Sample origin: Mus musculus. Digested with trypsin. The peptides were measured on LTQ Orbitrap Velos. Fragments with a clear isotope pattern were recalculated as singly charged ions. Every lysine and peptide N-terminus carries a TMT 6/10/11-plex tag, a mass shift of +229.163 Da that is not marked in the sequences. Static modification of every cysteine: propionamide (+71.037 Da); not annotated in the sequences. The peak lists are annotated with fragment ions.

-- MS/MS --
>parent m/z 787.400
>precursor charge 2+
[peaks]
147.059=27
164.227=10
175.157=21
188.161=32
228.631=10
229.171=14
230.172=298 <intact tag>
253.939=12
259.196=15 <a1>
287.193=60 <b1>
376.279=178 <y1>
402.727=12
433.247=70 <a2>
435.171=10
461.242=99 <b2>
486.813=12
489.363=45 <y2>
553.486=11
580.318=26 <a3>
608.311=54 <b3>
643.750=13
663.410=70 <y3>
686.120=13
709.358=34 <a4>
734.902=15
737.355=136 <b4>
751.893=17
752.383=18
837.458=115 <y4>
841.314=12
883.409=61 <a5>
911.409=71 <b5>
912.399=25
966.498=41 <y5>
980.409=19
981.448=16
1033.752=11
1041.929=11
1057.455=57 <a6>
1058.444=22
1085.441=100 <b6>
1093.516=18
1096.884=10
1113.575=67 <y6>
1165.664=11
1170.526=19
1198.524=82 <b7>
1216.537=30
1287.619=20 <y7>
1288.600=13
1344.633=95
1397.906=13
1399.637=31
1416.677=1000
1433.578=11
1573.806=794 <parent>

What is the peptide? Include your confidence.
GCFECCIK
Match confidence: 99%
Next best: none

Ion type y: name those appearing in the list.
y1, y2, y3, y4, y5, y6 and y7.

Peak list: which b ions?
b1, b2, b3, b4, b5, b6 and b7.

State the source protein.
Neuronal membrane glycoprotein M6-a (Gpm6a, P35802), residues 13 to 20; it is shared, with other genes numbering 1.

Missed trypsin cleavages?
There are none.